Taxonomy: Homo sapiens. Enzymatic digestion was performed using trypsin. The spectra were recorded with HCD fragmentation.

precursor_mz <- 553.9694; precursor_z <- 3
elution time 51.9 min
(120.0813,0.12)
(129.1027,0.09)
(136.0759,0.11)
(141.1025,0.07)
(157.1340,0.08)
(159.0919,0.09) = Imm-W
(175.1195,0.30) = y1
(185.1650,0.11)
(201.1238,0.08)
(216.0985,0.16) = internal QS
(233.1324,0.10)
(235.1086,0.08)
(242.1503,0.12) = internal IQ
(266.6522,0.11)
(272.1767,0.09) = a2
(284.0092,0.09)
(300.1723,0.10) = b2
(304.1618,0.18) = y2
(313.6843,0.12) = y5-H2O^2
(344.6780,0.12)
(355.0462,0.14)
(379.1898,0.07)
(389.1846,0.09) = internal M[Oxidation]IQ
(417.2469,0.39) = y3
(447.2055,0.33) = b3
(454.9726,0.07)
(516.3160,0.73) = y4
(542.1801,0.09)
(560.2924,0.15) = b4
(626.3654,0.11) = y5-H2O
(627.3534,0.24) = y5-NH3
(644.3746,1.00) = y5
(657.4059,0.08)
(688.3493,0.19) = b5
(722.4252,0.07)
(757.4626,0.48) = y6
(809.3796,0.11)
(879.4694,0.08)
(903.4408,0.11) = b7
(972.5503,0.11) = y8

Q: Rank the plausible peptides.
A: LWM[Oxidation]IQSQIQVIER
Posterior probability: 99%
Also possible: none found

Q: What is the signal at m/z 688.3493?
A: You are looking at b5 at m/z 688.3493, which corresponds to the first 5 residues (LWMIQ), charge 1+.

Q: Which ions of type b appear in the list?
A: b2, b3, b4, b5 and b7.